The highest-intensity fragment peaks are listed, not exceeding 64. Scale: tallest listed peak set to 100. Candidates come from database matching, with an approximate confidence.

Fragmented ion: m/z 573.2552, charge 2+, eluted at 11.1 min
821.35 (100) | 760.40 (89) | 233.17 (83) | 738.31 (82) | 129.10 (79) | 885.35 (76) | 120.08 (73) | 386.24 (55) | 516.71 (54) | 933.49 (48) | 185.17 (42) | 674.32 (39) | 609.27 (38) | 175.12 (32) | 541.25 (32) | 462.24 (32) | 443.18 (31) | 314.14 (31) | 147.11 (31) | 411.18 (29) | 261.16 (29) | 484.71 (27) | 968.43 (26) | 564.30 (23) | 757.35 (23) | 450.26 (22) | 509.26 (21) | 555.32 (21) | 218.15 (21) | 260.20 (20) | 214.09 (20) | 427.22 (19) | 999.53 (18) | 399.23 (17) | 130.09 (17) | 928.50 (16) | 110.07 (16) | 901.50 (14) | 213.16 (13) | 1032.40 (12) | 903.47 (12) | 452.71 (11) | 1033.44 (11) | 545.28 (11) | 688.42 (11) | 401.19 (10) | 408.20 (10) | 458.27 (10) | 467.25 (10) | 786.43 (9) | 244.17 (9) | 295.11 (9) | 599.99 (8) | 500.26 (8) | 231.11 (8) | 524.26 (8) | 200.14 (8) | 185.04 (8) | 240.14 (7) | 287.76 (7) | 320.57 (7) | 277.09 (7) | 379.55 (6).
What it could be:
1. LFM[Oxidation]EM[Oxidation]SAER (prob. 99%)
Modified residues: oxidation on M3 and oxidation on M5
Elemental formula: C47H76N12O17S2
Bonds covered: 6 of 8
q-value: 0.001
Protein: DNA-directed RNA polymerase subunit alpha (rpoA, A0A8S0W1Z5)
Taxon: Acididesulfobacillus acetoxydans
Precursor neutral mass: 1144.496 Da
Residues whose order the peaks leave open: S6-E8
Identified fragments: 120.08 = imm(F) | 175.12 = y1 | 233.17 = a2 | 261.16 = b2 | 408.20 = b3 | 411.18 = y7-CH4SO++ | 443.18 = y7++ | 462.24 = y4 | 484.71 = y8-CH4SO++ | 516.71 = y8++ | 541.25 = precursor-CH4SO++ | 609.27 = y5 | 674.32 = y6-CH4SO | 738.31 = y6 | 821.35 = y7-CH4SO | 885.35 = y7 | 968.43 = y8-CH4SO | 1032.40 = y8
Apparently also in the isolation window: VIFERDPAAK (2+, m/z 573.32): 147.11 = y1 | 213.16 = b2 | 218.15 = y2 | 386.24 = y4 | 760.40 = b6 | 928.50 = b8 | 933.49 = y8 | 999.53 = b9

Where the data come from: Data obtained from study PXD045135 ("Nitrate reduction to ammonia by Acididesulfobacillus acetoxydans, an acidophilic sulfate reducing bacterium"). Sample origin: Acididesulfobacillus acetoxydans. The sample: strain: DSM 29876; material: cells; medium: anoxic basal medium with glycerol and yeast extract; time: mid-exponential phase; treatment: nitrate as electron acceptor (20 mM nitrate). The protease here was trypsin. Spectra from Orbitrap Exploris 480, fragmentation method HCD.